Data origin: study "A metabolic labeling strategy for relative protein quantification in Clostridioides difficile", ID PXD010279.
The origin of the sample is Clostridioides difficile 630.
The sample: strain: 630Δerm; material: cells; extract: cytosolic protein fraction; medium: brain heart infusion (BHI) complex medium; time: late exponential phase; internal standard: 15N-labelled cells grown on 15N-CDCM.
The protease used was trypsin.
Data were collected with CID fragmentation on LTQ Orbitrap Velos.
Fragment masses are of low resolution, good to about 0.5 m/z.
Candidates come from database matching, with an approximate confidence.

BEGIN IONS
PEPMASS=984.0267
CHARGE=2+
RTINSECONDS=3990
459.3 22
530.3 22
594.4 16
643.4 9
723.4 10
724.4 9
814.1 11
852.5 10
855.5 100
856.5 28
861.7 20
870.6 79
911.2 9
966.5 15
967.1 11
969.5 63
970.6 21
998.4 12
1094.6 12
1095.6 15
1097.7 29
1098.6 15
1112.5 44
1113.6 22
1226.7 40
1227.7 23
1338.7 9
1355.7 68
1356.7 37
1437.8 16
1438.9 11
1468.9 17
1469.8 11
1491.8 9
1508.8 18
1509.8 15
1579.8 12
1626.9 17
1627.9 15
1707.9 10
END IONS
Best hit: NILGTIEEQNPDLAAQIK
Probability: 0.99
Runners-up: none found
Mods: none
Species: Clostridioides difficile
Order not fixed by the main ion series: N1-I2, G4-T5, P11-D12, I17-K18
Labelled peaks:
- y4, 459.3
- y5 +A, 530.3
- y6 +L, 643.4
- y8 +PD, 855.5
- y9 +N, 969.5
- y10 +Q, 1097.7
- y11 +E, 1226.7
- y12 +E, 1355.7
- y13 +I, 1468.9
- y15 +GT, 1626.9
- y15^2, 814.1
- y16^2 +L, 870.6
- b9, 998.4
- b10 +N, 1112.5
- b13 +PDL, 1437.8
- b14 +A, 1508.8
- b15 +A, 1579.8
- b16 +Q, 1707.9
- y12-NH3, 1338.7
- y16-H2O^2, 861.7
- b6-H2O, 594.4
- b7-H2O, 723.4
- b8-H2O, 852.5
- b10-H2O, 1094.6
- b10-NH3, 1095.6
- b14-NH3, 1491.8
- y8 iso1, 856.5
- y9 iso1, 970.6
- y10 iso1, 1098.6
- b10 iso1, 1113.6
- y11 iso1, 1227.7
- y12 iso1, 1356.7
- b13 iso1, 1438.9
- y13 iso1, 1469.8
- b14 iso1, 1509.8
- y15 iso1, 1627.9